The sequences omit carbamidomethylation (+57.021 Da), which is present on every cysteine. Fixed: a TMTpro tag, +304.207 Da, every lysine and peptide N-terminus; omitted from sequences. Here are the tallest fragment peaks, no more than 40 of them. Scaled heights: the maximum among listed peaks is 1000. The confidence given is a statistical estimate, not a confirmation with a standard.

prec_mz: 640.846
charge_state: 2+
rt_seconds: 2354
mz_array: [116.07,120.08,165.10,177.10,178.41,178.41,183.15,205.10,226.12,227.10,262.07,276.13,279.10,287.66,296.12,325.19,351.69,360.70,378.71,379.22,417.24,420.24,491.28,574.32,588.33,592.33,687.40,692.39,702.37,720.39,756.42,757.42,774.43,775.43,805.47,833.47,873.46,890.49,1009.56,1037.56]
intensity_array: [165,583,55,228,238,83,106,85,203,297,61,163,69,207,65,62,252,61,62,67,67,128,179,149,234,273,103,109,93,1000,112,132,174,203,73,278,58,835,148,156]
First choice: DATQLGFQP - 99%
Elemental formula: C51[13C]7H90N12[15N]2O18
Monoisotopic mass: 1279.6733 Da
Backbone bonds with an ion: 8 of 8
Taxon: Homo sapiens
Observed mass: 1279.677 Da
Specificity: one end was not made by the enzyme
Order not shown by the fragments: none
Fragment ions: y1 at 116.07, F immonium at 120.08, GF-CO internal at 177.10, GF internal at 205.10, y2-H2O at 226.12, y2-NH3 at 227.10, FQ internal at 276.13, b1 at 420.24, b2 at 491.28, b3-H2O at 574.32, b3 at 592.33, a4 at 692.39, b4-H2O at 702.37, b4 at 720.39, a5 at 805.47, b5 at 833.47, b6-NH3 at 873.46, b6 at 890.49, a7 at 1009.56, b7 at 1037.56

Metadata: Sample from Homo sapiens. Sample details: strain: HCT116; material: cell lysate; extract: soluble fraction after 48-58 °C heat gradient; multiplexed treatments: water control, O-acetyl-ADP-ribose, ADP-ribose, nicotinamide, NAD, AMP (1 mM each). The enzyme used for digestion was trypsin. Instrument and fragmentation method: Orbitrap Fusion Lumos, HCD.